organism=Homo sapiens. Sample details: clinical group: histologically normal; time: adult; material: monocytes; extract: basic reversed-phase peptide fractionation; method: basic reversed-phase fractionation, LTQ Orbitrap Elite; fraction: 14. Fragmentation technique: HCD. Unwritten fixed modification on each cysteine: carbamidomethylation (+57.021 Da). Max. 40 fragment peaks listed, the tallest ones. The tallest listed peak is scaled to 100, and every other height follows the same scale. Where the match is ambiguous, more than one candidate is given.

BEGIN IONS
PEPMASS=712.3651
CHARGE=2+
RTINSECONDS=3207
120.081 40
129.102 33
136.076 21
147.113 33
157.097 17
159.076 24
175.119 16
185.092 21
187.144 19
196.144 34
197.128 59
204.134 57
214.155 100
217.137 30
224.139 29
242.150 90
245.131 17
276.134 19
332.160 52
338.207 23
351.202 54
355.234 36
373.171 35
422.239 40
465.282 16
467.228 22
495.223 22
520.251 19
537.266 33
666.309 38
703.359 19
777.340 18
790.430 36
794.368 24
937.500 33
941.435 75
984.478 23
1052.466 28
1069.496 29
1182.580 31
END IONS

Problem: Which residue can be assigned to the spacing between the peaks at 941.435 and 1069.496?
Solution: A difference of 128.061 is observed; it matches glutamine (Q), residue mass 128.059.

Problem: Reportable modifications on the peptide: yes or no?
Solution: No, there is none to report.

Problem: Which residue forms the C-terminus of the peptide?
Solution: Lysine, written K.

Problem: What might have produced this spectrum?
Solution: QLLQFQEDAFGK [near certain]

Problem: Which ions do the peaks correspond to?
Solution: 120.081 -> imm. F | 129.102 -> y1-H2O | 147.113 -> y1 | 204.134 -> y2 | 214.155 -> a2 | 224.139 -> b2-H2O | 242.150 -> b2 | 276.134 -> internal-QF | 338.207 -> b3-NH3 | 351.202 -> y3 | 355.234 -> b3 | 422.239 -> y4 | 465.282 -> b4-H2O | 537.266 -> y5 | 666.309 -> y6 | 703.359 -> precursor-H2O^2 | 777.340 -> y7-NH3 | 794.368 -> y7 | 941.435 -> y8 | 984.478 -> b8-H2O | 1052.466 -> y9-NH3 | 1069.496 -> y9 | 1182.580 -> y10

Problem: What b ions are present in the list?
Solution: b2 and b3.

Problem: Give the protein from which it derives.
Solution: SWI/SNF complex subunit SMARCC1 (SMARCC1, Q92922), residues 83 to 94.

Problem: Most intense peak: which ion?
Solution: The m/z 214.155 peak is a2, meaning the first 2 residues (QL), charge 1+, minus CO.

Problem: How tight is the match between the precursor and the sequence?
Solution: Error +0.9 ppm vs. calculated m/z 712.3644.